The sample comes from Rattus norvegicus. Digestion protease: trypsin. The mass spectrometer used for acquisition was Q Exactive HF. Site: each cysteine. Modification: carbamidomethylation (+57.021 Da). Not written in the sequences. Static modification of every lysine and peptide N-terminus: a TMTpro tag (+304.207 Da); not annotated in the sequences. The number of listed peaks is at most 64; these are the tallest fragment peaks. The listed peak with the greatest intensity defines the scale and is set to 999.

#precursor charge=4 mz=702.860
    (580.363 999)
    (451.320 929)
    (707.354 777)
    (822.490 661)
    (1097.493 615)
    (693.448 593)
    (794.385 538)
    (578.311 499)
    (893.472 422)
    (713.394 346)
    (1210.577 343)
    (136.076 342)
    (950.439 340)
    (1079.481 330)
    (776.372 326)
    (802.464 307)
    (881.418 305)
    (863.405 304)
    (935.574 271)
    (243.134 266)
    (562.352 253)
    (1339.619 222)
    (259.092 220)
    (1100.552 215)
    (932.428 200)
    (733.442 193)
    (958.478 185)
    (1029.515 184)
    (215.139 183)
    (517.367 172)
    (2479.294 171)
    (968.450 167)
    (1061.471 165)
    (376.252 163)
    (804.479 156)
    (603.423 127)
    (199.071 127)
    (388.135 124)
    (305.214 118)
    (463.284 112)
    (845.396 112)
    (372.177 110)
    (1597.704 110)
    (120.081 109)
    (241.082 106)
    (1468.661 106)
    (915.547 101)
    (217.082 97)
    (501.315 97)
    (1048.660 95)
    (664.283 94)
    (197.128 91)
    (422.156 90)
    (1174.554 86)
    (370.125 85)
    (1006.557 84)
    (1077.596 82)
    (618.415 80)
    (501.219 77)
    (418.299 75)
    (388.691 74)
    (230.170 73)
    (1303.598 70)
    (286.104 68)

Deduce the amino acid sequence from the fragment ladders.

The neutral mass calculated from the precursor m/z 702.860 and charge 4+ is 2807.411 Da.

y series, read from the C-terminus, starting from water plus a proton (19.018):
y1 451.320: +432.302 = K(+304.21)
y2 580.363: +129.043 = E
y3 693.448: +113.085 = L/I
y4 822.490: +129.042 = E
y5 935.574: +113.084 = L/I
y6 1048.660: +113.086 = L/I
Whole peptide (MH+) minus the last y ion: 1759.76 = a stretch that the mass alone does not identify

b series read N-terminus first; origin at a proton (1.007):
b1 376.252: +375.245 = A with the terminal +304.21
b2 463.284: +87.032 = S
b3 578.311: +115.027 = D
b4 707.354: +129.043 = E
b5 794.385: +87.031 = S
b6 881.418: +87.033 = S
b7 968.450: +87.032 = S
b8 1097.493: +129.043 = E
b9 1210.577: +113.084 = L/I
b10 1339.619: +129.042 = E
b11 1468.661: +129.042 = E
b12 1597.704: +129.043 = E

Across the two ladders, b 1597.704 to the complement of y 1048.660: 163.06 = Y

Match = ASDESSSELEEEYLIELEK, mass (calc.) = 2807.410 Da. Note that the steps do not separate L from I.

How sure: very strong, 99%
Matched peaks:
mz,ion
136.08,Y immonium
199.07,int ES-18
215.14,int EL-28
217.08,int ES
241.08,int EE-18
243.13,int EL
259.09,int EE
305.21,cleaved tag
370.13,int EEE-18
372.18,int ELE
376.25,b1
388.14,int EEE
422.16,int EEY
451.32,y1
463.28,b2
501.22,int ELEE
562.35,y2-18
578.31,b3
580.36,y2
693.45,y3
707.35,b4
776.37,b5-18
794.39,b5
804.48,y4-18
822.49,y4
863.41,b6-18
881.42,b6
935.57,y5
950.44,b7-18
968.45,b7
1048.66,y6
1079.48,b8-18
1097.49,b8
1210.58,b9
1339.62,b10
1468.66,b11
1597.70,b12